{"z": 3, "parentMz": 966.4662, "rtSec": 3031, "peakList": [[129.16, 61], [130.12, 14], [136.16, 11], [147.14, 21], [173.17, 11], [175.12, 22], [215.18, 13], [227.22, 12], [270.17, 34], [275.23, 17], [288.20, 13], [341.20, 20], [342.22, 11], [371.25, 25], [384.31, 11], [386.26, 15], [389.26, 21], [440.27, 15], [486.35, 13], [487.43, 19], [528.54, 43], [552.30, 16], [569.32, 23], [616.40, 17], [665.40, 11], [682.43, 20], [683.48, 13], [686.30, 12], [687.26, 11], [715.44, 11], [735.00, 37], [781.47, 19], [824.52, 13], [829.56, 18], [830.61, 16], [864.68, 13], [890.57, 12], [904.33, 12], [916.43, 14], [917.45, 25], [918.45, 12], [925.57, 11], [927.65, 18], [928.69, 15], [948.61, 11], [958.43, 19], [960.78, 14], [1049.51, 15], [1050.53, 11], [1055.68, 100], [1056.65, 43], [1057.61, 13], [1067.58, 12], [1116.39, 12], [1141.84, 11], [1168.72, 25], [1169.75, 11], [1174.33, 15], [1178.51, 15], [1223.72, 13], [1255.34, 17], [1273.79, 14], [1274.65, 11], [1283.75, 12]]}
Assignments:
- y1-H2O+, 129.16
- immonium Y, 136.16
- y1+, 147.14
- b2+, 175.12
- b3-H2O+, 270.17
- y2+, 275.23
- b3+, 288.20
- b4-H2O+, 371.25
- b4+, 389.26
- y4+, 487.43
- y9++, 528.54
- b5+, 552.30
- y5+, 616.40
- y6+, 715.44
- y7+, 829.56
- y16++, 927.65
- y8+, 958.43
- p-H2O+++, 960.78
- y9+, 1055.68
- y9+ 13C, 1056.65
- y19++, 1116.39
- b20++, 1141.84
- y10+, 1168.72
- y10+ 13C, 1169.75
- y21++, 1255.34
- y11+, 1283.75
Shortlist: {"SSLTYDM(ox)TEHGQTFDLPENVELVKK": "high"}
Precursor error: -1.1 ppm
Matched intensity: 53%
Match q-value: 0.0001
Protein: Glycosyl hydrolase family 13 catalytic domain-containing protein (A0A913XXK1)
Position in protein: 280-304
Organism: Exaiptasia diaphana
Neutral mass: 2896.377 Da

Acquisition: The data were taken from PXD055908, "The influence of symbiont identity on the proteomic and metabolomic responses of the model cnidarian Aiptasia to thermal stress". This sample is of Exaiptasia diaphana origin. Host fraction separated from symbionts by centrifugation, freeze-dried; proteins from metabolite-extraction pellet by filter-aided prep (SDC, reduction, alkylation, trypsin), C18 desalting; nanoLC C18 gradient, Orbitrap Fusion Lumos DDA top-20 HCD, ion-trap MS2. Recorded for this sample: material: host tissue fraction (symbionts removed). Enzyme: trypsin. The peptide ions were fragmented by HCD; the mass spectrometer was Orbitrap Fusion Lumos. Fragment tolerance: 0.5 m/z.